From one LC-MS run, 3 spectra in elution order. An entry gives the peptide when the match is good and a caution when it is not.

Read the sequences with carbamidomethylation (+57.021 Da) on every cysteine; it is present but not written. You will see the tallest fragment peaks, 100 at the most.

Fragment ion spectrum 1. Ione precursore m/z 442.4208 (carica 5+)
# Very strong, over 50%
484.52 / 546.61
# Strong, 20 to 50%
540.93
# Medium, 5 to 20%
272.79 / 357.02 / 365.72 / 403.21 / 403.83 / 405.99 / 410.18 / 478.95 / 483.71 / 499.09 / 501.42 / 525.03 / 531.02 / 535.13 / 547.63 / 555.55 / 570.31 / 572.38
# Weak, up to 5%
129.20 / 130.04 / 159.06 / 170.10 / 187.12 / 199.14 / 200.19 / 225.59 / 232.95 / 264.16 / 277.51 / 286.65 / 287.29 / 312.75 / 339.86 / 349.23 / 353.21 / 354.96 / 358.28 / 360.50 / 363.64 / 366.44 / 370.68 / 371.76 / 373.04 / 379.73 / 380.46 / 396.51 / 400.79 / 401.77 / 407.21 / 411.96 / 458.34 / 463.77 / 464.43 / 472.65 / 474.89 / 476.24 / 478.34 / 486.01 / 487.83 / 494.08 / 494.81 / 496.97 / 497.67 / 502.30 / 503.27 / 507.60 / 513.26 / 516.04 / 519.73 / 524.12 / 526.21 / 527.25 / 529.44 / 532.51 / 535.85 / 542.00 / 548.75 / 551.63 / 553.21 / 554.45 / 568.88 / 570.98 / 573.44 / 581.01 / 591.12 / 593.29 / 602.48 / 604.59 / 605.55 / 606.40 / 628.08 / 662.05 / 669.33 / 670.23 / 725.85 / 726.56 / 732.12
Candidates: none found
Precursor neutral mass: 2207.068 Da

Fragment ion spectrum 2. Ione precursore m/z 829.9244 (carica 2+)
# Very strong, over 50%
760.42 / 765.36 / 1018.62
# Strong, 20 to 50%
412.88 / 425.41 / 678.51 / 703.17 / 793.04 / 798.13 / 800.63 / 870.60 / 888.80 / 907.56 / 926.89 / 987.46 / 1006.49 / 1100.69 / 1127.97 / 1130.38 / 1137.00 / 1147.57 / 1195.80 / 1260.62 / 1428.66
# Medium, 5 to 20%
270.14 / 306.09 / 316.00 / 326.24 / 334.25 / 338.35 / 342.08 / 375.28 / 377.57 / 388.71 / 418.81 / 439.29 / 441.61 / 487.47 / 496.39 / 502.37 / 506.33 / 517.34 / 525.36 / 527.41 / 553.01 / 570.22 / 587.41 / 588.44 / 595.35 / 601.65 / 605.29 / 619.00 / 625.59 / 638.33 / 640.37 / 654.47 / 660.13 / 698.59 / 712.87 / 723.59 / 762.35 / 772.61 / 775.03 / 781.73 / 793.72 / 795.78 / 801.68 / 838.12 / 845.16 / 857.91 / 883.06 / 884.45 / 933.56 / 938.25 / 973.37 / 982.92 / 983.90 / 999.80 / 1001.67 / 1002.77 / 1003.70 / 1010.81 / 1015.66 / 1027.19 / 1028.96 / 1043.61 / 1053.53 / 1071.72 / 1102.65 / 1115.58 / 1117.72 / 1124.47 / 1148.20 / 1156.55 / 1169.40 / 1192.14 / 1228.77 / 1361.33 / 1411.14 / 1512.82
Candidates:
1. VDAILCVAGGWAGGNAK (moderate)
Precursor neutral mass: 1657.834 Da
Peak annotations:
517.34	y6
760.42	y8
987.46	y11
1147.57	y12
1260.62	y13
1512.82	b16

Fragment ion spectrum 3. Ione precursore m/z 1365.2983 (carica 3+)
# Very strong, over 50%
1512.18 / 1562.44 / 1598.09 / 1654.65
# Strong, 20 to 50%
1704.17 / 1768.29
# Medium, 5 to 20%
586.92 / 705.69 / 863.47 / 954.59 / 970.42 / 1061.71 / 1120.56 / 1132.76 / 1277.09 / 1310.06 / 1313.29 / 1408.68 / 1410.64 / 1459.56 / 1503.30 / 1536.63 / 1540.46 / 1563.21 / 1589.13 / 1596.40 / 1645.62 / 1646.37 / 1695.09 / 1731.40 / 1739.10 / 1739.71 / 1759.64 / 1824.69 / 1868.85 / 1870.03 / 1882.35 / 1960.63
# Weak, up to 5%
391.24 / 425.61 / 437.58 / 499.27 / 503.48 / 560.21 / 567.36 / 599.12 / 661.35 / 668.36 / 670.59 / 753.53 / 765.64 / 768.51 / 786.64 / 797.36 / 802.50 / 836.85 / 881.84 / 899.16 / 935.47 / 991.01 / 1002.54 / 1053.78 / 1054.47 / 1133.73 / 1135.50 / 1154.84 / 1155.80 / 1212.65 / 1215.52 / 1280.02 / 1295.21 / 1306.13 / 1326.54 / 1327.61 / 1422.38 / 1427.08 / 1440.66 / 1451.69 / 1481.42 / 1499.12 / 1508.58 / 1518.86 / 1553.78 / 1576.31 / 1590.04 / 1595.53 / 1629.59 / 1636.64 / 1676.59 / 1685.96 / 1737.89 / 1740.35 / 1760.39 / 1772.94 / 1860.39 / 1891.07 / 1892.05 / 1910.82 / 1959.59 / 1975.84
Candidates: unknown
Precursor neutral mass: 4092.873 Da

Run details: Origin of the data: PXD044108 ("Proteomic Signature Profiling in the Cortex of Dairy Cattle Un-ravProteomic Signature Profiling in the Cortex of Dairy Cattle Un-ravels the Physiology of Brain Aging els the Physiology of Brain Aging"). The material is from Bos taurus. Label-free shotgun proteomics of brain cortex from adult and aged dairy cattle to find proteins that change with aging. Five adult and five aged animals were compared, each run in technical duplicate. Proteins were proteolysed with trypsin. Fragmentation: CID; instrument: LTQ Orbitrap. Low-resolution MS/MS; allow 0.5 m/z on fragment masses.